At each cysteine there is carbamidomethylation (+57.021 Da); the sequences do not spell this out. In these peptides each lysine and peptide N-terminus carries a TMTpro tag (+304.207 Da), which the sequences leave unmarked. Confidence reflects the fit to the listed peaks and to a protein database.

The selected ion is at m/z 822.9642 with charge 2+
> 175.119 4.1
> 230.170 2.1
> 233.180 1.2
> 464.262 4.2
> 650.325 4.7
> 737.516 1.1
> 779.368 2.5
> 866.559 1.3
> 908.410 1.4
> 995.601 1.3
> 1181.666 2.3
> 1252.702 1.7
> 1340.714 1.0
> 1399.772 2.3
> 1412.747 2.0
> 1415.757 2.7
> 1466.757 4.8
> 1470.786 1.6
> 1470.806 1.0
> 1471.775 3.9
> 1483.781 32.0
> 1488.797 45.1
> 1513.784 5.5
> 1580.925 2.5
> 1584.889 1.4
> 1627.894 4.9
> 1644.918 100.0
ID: KEEGEAFAR
Certainty: 90%
Mods: only the fixed ones | Elemental formula: C60[13C]14H119N15[15N]4O22 | Cleavages seen: 7 of 8 | Neutral mass: 1643.914 Da
Peak labels:
- 1644.92: precursor
- 650.33: y6
- 464.26: y4
- 175.12: y1
- 779.37: y7
- 1181.67: b5
- 1399.77: b7
- 1252.70: b6
- 908.41: y8
- 995.60: b3
- 866.56: b2
- 737.52: b1
- 1470.81: b8

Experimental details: The sample derives from Python bivittatus. Sample conditions: material: heart ventricle tissue; mixed: pooled feeding timepoints (TMT multiplex). The peptides result from digestion with trypsin. For these measurements the instrument was Q Exactive HF-X. Multiply charged fragments may be listed at their singly charged m/z, since the data were charge-deconvoluted.